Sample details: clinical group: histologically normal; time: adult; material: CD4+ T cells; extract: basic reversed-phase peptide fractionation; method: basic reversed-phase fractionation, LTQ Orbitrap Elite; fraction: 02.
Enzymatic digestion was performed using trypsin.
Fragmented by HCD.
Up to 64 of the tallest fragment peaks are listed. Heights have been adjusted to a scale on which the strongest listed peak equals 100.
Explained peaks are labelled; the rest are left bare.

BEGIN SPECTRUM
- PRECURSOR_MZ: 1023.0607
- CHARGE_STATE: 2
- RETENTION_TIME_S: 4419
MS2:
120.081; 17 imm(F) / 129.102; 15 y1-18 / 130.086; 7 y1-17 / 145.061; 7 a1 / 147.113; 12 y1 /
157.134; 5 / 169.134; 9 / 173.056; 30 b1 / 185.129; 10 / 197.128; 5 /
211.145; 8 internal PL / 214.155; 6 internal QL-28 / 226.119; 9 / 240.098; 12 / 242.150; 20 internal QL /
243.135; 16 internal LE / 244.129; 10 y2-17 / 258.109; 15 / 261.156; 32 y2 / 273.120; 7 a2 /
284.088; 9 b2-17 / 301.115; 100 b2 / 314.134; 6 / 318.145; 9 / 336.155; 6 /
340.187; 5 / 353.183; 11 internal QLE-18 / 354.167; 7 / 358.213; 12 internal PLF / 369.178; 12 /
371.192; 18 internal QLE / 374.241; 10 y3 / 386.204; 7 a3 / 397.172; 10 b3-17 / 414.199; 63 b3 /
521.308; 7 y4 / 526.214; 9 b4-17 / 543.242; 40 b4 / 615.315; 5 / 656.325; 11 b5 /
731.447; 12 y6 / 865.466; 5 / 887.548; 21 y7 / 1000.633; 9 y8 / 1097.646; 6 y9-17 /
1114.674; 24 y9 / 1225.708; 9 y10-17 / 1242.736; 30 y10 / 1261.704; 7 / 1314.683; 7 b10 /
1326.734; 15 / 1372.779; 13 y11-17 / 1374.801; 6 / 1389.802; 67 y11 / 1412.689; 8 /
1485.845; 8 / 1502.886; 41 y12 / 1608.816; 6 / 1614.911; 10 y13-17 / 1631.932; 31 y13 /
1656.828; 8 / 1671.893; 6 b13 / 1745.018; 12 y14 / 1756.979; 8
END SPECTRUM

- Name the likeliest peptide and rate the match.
  [Carbamyl]-EQLELFQNIRPLFINK (confident)

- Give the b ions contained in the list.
  b1, b2, b3, b4, b5, b10 and b13.

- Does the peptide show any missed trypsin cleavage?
  There are none.

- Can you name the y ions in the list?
  y1, y2, y3, y4, y6, y7, y8, y9, y10, y11, y12, y13 and y14.